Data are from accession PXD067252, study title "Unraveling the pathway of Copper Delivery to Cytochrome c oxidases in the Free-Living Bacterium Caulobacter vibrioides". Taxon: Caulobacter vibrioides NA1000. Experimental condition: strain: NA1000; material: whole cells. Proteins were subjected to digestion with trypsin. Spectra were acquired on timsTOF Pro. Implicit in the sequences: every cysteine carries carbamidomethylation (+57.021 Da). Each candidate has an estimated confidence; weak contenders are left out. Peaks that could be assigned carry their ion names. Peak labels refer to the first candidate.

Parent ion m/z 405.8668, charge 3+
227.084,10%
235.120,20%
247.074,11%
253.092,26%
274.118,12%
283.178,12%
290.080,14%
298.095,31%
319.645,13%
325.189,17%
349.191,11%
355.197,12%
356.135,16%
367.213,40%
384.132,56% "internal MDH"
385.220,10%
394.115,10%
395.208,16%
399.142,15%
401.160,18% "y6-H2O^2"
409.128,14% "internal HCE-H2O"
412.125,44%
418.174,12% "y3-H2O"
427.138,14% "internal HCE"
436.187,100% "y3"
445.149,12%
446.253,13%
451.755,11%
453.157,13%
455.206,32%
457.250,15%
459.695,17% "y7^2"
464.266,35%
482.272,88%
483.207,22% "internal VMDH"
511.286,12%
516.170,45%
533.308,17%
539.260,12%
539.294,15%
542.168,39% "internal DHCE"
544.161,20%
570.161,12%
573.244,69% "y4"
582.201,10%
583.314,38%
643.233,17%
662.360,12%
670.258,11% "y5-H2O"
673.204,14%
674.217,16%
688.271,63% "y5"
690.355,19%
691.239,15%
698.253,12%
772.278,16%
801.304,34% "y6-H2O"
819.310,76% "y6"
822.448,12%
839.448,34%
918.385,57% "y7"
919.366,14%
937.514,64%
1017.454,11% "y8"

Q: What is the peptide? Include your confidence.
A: VVVVMDHCEK - 0.99

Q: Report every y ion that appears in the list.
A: y3, y4, y5, y6, y7 and y8.

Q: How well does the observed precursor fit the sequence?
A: The m/z calculates to 405.8669, so the error is -0.2 ppm.